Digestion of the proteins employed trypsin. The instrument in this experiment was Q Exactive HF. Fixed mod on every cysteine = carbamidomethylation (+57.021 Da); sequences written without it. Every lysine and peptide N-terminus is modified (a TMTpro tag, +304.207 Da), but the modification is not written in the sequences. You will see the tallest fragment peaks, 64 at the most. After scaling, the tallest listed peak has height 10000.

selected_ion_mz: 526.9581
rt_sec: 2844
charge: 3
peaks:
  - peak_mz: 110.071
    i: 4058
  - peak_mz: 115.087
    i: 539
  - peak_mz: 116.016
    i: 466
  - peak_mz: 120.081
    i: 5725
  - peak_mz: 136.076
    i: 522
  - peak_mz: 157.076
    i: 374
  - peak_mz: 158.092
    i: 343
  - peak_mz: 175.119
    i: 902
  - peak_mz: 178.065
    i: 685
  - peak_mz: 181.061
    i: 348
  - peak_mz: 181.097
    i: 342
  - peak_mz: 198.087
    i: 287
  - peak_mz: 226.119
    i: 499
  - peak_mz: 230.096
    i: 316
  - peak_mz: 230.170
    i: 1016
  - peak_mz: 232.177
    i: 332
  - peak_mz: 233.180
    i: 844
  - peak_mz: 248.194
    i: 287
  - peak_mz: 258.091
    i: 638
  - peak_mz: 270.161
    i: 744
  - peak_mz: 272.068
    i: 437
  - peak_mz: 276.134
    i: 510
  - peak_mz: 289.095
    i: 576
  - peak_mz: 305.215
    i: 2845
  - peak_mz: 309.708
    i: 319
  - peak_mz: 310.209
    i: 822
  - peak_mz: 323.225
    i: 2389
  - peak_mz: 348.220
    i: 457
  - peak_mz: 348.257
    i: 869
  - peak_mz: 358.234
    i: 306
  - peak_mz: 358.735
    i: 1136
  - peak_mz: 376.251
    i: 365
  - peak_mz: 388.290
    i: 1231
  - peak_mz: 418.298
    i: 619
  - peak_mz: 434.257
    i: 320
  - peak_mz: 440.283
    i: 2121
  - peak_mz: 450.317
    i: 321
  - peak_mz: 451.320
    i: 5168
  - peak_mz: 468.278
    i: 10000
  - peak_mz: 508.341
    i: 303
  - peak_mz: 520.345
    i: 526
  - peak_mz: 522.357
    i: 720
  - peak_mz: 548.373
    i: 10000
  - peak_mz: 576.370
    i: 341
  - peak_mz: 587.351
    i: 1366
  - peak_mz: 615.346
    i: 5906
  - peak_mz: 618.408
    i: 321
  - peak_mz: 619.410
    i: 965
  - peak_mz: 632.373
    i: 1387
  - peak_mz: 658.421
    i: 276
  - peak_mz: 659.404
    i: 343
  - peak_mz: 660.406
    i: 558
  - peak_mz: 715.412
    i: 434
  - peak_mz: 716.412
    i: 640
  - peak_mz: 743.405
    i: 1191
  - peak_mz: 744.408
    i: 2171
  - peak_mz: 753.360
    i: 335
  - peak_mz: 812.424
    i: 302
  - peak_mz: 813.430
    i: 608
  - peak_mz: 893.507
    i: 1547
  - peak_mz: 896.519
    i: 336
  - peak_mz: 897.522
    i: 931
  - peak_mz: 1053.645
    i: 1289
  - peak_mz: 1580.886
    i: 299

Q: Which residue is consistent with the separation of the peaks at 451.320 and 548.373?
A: The gap is 97.053, which matches proline (P), residue mass 97.053.

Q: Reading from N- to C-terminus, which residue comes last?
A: Lysine, K.

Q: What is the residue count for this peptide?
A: A total of 7 residues.

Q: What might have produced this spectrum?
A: YFQCQPK (prob. 90%)

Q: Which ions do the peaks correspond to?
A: 120.081: immonium F | 136.076: immonium Y | 226.119: int. QP | 276.134: int. FQ | 289.095: int. QC | 305.215: cleaved tag | 440.283: a1 | 451.320: y1 | 468.278: b1 | 548.373: y2 | 587.351: a2 | 615.346: b2 | 658.421: y3-H2O | 659.404: y3-NH3 | 715.412: a3 | 743.405: b3

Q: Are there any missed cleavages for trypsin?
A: Zero.